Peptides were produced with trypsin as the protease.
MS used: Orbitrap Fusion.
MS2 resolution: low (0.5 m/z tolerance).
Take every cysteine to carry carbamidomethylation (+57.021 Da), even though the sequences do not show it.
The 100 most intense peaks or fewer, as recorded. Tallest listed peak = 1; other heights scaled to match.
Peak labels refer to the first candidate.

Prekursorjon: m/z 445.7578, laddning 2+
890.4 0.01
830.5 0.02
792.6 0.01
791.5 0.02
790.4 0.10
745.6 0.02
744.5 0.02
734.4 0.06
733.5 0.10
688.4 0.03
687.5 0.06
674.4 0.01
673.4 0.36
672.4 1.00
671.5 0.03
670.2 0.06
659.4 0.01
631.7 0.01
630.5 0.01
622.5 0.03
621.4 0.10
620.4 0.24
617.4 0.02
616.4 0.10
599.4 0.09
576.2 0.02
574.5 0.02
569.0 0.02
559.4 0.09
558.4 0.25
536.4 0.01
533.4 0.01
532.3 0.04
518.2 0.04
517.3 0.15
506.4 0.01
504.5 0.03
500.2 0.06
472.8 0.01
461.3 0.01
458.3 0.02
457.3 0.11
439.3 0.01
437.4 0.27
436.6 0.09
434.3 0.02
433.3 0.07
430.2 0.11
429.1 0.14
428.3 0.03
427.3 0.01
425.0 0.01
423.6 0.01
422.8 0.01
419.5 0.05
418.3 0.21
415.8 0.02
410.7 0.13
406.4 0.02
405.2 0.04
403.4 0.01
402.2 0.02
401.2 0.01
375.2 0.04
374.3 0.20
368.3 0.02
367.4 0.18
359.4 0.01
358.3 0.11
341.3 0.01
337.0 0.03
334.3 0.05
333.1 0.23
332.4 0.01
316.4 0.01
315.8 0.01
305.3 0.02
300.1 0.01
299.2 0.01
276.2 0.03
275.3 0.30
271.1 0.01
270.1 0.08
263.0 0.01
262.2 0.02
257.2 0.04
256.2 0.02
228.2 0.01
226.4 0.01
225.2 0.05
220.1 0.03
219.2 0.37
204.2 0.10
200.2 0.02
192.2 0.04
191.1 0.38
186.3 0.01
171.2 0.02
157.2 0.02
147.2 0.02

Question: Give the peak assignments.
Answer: 147.2 [y1]; 191.1 [a2]; 204.2 [y2]; 219.2 [b2]; 257.2 [y3-H2O]; 275.3 [y3]; 333.1 [b3]; 374.3 [y4]; 375.2 [y4 isotope]; 418.3 [a4]; 436.6 [prec-H2O²⁺]; 517.3 [b5]; 518.2 [b5 isotope]; 558.4 [y6]; 559.4 [y6 isotope]; 599.4 [b6-NH3]; 616.4 [b6]; 617.4 [b6 isotope]; 672.4 [y7]; 673.4 [y7 isotope]; 687.5 [b7]; 688.4 [b7 isotope]

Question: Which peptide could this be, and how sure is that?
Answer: AFNIAVAGK (confident, 99%)